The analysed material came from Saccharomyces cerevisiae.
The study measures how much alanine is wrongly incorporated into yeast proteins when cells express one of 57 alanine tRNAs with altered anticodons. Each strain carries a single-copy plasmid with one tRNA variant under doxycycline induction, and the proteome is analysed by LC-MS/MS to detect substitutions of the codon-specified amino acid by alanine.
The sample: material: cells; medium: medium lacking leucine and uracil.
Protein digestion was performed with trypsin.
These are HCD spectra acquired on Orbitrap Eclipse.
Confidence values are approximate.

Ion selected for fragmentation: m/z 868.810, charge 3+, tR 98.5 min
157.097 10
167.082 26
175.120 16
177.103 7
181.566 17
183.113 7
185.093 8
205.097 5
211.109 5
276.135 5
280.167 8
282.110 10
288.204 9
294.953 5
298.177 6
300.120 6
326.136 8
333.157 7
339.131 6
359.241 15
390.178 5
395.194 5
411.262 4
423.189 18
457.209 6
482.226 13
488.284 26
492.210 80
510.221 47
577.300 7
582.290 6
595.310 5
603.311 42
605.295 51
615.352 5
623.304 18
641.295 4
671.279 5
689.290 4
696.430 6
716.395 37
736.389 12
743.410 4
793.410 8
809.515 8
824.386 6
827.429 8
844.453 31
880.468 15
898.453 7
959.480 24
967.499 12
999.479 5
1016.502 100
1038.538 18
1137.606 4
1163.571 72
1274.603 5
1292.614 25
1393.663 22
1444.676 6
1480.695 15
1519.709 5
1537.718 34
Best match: LVAEK(+42.01)LLPPFDTTVASPLQFGYR
Certainty: 85%
Runners-up: (+42.01)-LVAEKLLPPFDTTVASPLQFGYR (prob. 5%)
These differ only in where the modification sits.
Modified residues: acetylation on K5
Molecular formula: C123H190N28O34
Monoisotopic mass: 2603.3999 Da
Matched intensity: 8%
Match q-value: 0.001
Protein match: tRNA (uracil(54)-C(5))-methyltransferase (TRM2, P33753)
Neutral mass: 2603.408 Da
Residues the ladder does not order: L1-L6, P8-T13, P17-Y22
Labelled peaks, assuming the first:
175.120,y1
880.468,y7
967.499,y8
1038.538,y9
1137.606,y10
898.453,y16^2
696.430,b6
809.515,b7